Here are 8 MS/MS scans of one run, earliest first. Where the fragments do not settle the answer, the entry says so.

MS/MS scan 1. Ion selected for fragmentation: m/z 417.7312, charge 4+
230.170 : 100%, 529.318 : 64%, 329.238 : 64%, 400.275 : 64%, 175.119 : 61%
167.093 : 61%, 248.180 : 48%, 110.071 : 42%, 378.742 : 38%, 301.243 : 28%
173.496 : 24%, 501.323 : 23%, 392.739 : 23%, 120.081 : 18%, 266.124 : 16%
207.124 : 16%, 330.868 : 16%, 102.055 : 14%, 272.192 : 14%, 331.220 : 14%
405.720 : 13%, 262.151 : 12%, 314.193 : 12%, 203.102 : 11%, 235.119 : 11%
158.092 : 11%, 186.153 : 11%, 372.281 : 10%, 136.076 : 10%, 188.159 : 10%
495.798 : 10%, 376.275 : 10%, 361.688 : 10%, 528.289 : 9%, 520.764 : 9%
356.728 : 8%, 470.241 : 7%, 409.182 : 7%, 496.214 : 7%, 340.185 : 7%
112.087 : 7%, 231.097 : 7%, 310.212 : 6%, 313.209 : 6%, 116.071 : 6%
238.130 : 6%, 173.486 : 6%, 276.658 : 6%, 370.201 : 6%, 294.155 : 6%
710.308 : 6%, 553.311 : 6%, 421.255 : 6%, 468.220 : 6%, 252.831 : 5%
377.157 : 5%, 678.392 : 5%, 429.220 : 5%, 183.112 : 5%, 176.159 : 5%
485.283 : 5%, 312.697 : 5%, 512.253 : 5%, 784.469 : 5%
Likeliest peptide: [TMT6plex]-VAEVTEAH[Carbamidomethyl]VDRR (75%)
Precursor neutral mass: 1666.896 Da
Annotated peaks:
230.170 → cleaved tag
529.318 → b3
329.238 → b1
400.275 → b2
175.119 → y1
110.071 → Imm-H
301.243 → a1
501.323 → a3
266.124 → internal AH[Carbamidomethyl]
102.055 → Imm-E
331.220 → y2
405.720 → y6^2
314.193 → y2-NH3
203.102 → internal TE-CO
158.092 → y1-NH3
372.281 → a2
361.688 → y5-NH3^2
528.289 → y4-NH3
520.764 → y8^2
470.241 → y7^2
409.182 → internal H[Carbamidomethyl]VD
496.214 → internal TEAH[Carbamidomethyl]
112.087 → Imm-R-NH3
231.097 → internal TE
313.209 → y2-H2O
238.130 → internal AH[Carbamidomethyl]-CO
370.201 → y5^2
294.155 → internal H[Carbamidomethyl]V
429.220 → y3-NH3
512.253 → y8-NH3^2

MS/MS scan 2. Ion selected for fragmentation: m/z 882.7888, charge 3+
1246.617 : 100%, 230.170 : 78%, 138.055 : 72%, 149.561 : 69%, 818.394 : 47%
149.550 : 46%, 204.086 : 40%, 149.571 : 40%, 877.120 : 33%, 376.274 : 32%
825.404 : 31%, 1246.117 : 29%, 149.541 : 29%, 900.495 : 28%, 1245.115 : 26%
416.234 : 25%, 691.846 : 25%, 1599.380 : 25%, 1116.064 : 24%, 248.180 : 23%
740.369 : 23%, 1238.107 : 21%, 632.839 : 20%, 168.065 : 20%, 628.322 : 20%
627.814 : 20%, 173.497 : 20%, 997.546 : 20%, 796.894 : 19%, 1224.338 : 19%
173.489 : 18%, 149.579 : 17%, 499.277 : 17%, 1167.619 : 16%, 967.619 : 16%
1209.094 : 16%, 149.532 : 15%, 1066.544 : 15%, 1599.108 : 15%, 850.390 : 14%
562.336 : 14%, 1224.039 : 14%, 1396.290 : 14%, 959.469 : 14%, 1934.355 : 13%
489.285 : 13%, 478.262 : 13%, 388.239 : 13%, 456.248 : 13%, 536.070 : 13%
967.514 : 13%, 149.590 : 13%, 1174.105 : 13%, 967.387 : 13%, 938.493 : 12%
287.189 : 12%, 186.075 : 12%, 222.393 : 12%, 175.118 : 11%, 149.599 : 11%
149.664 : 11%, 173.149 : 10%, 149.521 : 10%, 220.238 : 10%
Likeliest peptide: [TMT6plex]-GETGPAGRP[Oxidation]GEAGPP[Oxidation]GPP[Oxidation]GPAGEK[TMT6plex] (35%)
Precursor neutral mass: 2645.345 Da
Annotated peaks:
230.170 → cleaved tag
877.120 → precursor-NH3^3
376.274 → y1
825.404 → b16^2
900.495 → y7
416.234 → b2
691.846 → b13^2
1116.064 → y22^2
740.369 → b14^2
632.839 → y11^2
627.814 → b11^2
997.546 → y8
796.894 → b15^2
499.277 → y8^2
1167.619 → y10
562.336 → y3
489.285 → a3
478.262 → b8^2
388.239 → a2
938.493 → b8-NH3
287.189 → b1

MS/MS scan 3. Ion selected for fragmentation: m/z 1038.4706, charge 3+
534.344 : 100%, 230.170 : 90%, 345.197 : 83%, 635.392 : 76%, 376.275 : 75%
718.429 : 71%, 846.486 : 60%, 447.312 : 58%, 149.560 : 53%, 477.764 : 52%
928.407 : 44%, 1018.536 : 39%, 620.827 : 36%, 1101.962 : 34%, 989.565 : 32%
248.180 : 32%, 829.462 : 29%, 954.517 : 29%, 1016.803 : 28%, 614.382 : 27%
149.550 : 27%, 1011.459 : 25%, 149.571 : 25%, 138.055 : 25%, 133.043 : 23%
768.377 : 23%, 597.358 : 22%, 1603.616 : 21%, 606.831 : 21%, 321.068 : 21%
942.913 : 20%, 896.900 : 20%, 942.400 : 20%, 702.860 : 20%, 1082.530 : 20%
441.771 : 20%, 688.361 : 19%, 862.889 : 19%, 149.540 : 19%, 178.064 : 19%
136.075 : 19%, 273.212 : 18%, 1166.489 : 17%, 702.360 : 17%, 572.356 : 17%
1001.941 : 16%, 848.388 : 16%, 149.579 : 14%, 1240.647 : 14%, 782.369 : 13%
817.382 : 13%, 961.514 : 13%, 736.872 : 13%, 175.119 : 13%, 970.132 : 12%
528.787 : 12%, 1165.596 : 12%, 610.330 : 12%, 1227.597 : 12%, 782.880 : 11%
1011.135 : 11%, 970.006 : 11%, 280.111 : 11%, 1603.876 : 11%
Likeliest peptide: [TMT6plex]-DLRPQDTGQYC[Carbamidomethyl]C[Carbamidomethyl]C[Carbamidomethyl]FGDQM[Oxidation]TSAK[TMT6plex] selected as M+1 (99%)
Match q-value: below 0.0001
Precursor neutral mass: 3112.390 Da (M+1 peak)
Residues whose order the peaks leave open: L2-R3, P4-D6, T7-Q9, G15-D16, Q17-M18
Annotated peaks:
534.344 → y3
230.170 → cleaved tag
345.197 → b1
635.392 → y4
376.275 → y1
718.429 → y5-CH4SO
846.486 → y6-CH4SO
447.312 → y2
477.764 → b6^2
1018.536 → y8-CH4SO
620.827 → b9^2
1101.962 → b16^2
954.517 → b6
1016.803 → precursor-CH4SO^3
614.382 → b3
133.043 → Imm-C(cam)
597.358 → b3-NH3
942.400 → b13^2
702.860 → b10^2+i
1082.530 → y8
136.075 → Imm-Y
702.360 → b10^2
1240.647 → b9
782.369 → b11^2
961.514 → y7-CH4SO
1165.596 → y9-CH4SO

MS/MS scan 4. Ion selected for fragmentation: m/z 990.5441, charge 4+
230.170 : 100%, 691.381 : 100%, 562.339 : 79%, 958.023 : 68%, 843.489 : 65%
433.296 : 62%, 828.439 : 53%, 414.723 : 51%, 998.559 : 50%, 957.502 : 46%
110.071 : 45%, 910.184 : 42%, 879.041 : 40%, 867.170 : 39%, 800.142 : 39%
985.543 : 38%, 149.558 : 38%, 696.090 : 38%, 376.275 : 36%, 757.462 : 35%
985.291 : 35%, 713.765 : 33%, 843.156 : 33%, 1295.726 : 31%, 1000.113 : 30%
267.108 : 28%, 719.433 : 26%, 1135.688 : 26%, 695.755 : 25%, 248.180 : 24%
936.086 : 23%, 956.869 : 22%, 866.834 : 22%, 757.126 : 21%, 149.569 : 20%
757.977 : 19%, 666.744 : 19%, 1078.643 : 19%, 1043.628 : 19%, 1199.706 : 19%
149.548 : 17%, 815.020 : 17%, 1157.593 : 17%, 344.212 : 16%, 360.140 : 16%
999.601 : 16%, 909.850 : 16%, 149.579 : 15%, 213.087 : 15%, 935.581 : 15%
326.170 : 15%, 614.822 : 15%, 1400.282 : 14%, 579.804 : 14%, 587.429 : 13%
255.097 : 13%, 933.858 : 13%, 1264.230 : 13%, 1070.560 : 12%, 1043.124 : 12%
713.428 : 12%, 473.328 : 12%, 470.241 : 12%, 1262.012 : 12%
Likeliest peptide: [TMT6plex]-K[TMT6plex]QVEQEK[TMT6plex]SEIQAALEEAEASLEHEEGK[TMT6plex] selected as M+3 (90%)
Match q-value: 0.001
Precursor neutral mass: 3958.147 Da (M+3 peak)
Residues whose order the peaks leave open: Q2-A12, A13-L14
Annotated peaks:
230.170 → cleaved tag
691.381 → y4
562.339 → y3
843.489 → b16^3
433.296 → y2
828.439 → y5
414.723 → y5^2
957.502 → y6
110.071 → Imm-H
910.184 → b18^3
867.170 → b17^3
985.543 → precursor-NH3^4
376.275 → y1
757.462 → b14^3
985.291 → precursor-H2O^4
267.108 → internal EH
1135.688 → b14^2
1043.628 → b12^2
1157.593 → y8
614.822 → y9^2
1400.282 → b19^2
587.429 → b1
933.858 → b19^3
1070.560 → y7
470.241 → y6-H2O^2

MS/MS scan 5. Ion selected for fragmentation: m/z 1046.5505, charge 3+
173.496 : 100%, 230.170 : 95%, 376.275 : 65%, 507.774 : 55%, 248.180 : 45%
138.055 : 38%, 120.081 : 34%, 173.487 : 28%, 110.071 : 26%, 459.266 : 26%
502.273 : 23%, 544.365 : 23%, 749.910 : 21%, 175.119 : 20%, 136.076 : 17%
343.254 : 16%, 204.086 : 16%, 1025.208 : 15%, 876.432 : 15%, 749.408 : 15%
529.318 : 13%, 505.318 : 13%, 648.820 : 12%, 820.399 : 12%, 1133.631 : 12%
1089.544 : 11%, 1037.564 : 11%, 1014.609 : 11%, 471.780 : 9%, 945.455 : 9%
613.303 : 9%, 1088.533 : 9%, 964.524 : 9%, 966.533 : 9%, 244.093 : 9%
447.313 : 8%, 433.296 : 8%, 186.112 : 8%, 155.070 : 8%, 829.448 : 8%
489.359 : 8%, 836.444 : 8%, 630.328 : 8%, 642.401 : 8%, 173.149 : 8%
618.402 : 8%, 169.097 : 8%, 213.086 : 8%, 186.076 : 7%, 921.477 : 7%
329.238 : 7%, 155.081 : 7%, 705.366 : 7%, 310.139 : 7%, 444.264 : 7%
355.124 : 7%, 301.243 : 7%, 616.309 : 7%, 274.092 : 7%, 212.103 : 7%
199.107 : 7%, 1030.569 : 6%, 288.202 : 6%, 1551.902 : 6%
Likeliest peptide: [TMT6plex]-VDGEIRDAAIIDSTSSFTSLVLDNVNR selected as M+1 (90%)
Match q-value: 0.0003
Precursor neutral mass: 3136.630 Da (M+1 peak)
Residues whose order the peaks leave open: G3-E4, I5-D7, A8-D12, S13-L20, V21-D23, N24-N26
Annotated peaks:
230.170 → cleaved tag
507.774 → b7^2
120.081 → Imm-F
502.273 → y4
749.910 → b12^2+i
175.119 → y1
749.408 → b12^2
1089.544 → b19-NH3^2
829.448 → y7
630.328 → b4
921.477 → b16-H2O^2
329.238 → b1
444.264 → b2
301.243 → a1

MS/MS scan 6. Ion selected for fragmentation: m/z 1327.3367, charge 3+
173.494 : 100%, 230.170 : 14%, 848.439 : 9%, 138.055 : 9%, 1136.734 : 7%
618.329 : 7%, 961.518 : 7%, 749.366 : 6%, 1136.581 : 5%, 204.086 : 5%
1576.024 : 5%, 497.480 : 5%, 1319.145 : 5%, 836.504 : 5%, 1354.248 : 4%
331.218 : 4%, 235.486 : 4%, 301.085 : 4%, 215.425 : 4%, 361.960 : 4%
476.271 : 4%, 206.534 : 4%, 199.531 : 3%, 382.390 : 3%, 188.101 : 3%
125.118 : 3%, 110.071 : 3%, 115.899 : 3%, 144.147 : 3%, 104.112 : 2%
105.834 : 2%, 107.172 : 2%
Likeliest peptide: [TMT6plex]-TIRHLAEYQ[Deamidated]EHWFYFEAK[TMT6plex]WQFYLEER selected as M+1 (35%); [TMT6plex]-TIRHLAEYQEHWFYFEAK[TMT6plex]WQ[Deamidated]FYLEER selected as M+1 (15%); [TMT6plex]-QESEAFSQASTTSYQQQASRASELALSSSVSQK[TMT6plex] (10%); [TMT6plex]-TIRHLAEYQEHWFYFEAK[TMT6plex]WQFYLEER selected as M+2 (10%)
Precursor neutral mass: 3978.988 Da (M+1 peak)
Annotated peaks under the best match:
230.170 → cleaved tag
1319.145 → y17^2
331.218 → b1
110.071 → Imm-H

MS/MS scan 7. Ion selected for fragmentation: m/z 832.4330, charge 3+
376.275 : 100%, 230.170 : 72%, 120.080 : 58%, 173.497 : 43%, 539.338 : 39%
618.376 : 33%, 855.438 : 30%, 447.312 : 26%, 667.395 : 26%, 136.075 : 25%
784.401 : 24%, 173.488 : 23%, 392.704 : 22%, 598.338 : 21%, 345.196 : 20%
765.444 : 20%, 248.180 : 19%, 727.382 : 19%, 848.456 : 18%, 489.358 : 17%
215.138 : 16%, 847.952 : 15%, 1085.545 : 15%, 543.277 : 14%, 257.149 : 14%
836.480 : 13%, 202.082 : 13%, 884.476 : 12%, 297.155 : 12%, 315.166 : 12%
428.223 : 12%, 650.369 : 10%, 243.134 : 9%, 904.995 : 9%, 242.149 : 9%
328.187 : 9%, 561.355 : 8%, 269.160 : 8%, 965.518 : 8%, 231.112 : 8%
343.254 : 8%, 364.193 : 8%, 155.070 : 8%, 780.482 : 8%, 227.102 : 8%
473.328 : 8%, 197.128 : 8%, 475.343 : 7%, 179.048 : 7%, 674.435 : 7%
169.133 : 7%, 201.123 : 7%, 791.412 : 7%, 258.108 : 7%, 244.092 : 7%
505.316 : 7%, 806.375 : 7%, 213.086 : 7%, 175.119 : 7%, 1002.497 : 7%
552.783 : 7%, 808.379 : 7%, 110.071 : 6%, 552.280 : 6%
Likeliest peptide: [TMT6plex]-N[Deamidated]GPVEGAFTVYSDFLQYK[TMT6plex] selected as M+1 (70%)
Precursor neutral mass: 2494.277 Da (M+1 peak)
Annotated peaks:
376.275 → y1
230.170 → cleaved tag
120.080 → Imm-F
539.338 → y2
855.438 → b7
667.395 → y3
136.075 → Imm-Y
784.401 → b6
598.338 → b4
345.196 → b1
727.382 → b5
1085.545 → b9-H2O
650.369 → y3-NH3
780.482 → y4
258.108 → internal EGA
552.280 → internal FLQY

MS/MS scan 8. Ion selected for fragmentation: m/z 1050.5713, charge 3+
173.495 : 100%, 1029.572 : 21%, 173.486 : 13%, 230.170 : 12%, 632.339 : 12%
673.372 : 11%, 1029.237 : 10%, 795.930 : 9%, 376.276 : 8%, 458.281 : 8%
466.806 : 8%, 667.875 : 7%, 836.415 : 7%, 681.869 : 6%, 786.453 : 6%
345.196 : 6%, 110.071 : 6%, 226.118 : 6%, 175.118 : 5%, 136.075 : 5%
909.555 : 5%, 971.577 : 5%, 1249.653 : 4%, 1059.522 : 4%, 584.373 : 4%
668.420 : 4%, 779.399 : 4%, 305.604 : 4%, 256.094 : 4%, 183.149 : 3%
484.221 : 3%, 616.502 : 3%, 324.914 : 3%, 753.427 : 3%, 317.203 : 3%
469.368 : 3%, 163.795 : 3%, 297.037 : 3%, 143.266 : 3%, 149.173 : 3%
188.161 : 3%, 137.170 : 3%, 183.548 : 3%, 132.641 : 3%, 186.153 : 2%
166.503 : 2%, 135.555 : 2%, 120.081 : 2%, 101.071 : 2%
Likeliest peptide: [TMT6plex]-DIPILQC[Carbamidomethyl]HGVLDPLVPLMFGSLTVER selected as M+1 (90%)
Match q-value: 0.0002
Precursor neutral mass: 3148.692 Da (M+1 peak)
Residues whose order the peaks leave open: P3-I4, L5-Q6, C7-G9, L11-D12, P13-V15, P16-E25
Annotated peaks:
230.170 → cleaved tag
632.339 → b9^2
673.372 → b10-NH3^2
795.930 → b12^2
458.281 → b2
681.869 → b10^2
345.196 → b1
110.071 → Imm-H
175.118 → y1
909.555 → b6
1249.653 → y11
668.420 → b4
317.203 → a1
120.081 → Imm-F
101.071 → Imm-Q

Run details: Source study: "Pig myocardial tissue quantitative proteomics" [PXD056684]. The specimen is from Sus scrofa domesticus. Sample conditions: strain: Large White; material: myocardial tissue. For digestion, trypsin was used. For these measurements the instrument was Orbitrap Fusion and fragmentation was done by HCD.